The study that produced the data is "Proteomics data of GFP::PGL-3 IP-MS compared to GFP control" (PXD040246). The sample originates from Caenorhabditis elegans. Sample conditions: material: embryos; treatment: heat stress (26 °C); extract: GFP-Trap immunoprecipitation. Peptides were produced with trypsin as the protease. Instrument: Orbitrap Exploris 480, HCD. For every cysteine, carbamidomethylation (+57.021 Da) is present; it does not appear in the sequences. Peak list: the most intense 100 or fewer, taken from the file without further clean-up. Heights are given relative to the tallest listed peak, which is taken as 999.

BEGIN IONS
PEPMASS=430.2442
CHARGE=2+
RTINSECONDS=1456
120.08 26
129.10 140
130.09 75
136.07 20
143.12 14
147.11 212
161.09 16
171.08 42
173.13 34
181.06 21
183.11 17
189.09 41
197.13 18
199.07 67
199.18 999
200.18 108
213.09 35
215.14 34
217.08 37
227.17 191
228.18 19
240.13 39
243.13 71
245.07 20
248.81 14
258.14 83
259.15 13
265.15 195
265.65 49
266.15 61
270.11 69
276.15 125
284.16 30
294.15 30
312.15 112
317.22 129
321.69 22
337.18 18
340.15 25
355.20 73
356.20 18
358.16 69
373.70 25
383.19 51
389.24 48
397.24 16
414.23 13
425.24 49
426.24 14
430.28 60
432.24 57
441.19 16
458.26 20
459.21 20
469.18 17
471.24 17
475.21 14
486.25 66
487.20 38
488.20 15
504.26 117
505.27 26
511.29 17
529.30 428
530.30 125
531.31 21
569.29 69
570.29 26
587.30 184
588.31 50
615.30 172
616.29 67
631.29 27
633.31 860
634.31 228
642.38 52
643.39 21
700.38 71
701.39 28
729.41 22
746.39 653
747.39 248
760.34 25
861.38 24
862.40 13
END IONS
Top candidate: LIEDLEK, 50% or LIEDIEK, 50%
Annotated peaks, assuming the first:
129.10 y1-18
130.09 y1-17
147.11 y1
199.18 a2
200.18 a2 isotope
215.14 internal-IE-28
217.08 internal-ED-28
227.17 b2
228.18 b2 isotope
243.13 internal-IE
245.07 internal-ED
258.14 y2-18
259.15 y2-18 isotope
276.15 y2
340.15 internal-IED-18
358.16 internal-IED
373.70 y6(2+)
389.24 y3
471.24 b4
486.25 y4-18
487.20 internal-EDLE
488.20 internal-EDLE isotope
504.26 y4
505.27 y4 isotope
615.30 y5-18
633.31 y5
634.31 y5 isotope
746.39 y6
747.39 y6 isotope